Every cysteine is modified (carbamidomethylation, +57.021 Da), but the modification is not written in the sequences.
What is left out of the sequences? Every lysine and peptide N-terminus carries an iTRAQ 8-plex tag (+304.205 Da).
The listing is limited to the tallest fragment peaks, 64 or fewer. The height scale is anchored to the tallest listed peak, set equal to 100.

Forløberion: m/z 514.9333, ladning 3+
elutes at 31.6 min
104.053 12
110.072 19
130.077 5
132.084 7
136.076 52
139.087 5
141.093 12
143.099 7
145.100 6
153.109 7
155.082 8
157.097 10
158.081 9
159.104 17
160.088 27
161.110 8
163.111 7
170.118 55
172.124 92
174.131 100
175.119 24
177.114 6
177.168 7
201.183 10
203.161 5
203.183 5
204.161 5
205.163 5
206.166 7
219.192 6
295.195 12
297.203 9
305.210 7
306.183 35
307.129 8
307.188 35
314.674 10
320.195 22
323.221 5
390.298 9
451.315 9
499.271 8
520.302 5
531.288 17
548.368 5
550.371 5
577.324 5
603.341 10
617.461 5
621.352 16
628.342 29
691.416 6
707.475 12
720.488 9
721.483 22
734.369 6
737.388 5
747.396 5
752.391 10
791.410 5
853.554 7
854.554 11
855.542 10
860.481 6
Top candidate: GGTTMYPGLADR [0.50]; GGTTMYPGIADR [0.50]
Fragment ions, assuming the first: immonium M = 104.053; immonium Y = 136.076; y1 = 175.119; whole tag = 305.210; y6 2+ = 314.674; b3 = 520.302; y5 = 531.288; b4-H2O = 603.341; b4 = 621.352; y6 = 628.342; b5 = 752.391; y7 = 791.410

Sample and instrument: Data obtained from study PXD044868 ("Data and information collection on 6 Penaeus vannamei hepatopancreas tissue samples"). This sample is of Penaeus vannamei origin. Sample conditions: material: hepatopancreas; treatment: white spot syndrome virus infection; time: 12 h post infection. Digestion enzyme: trypsin. Spectra were acquired on Q Exactive HF.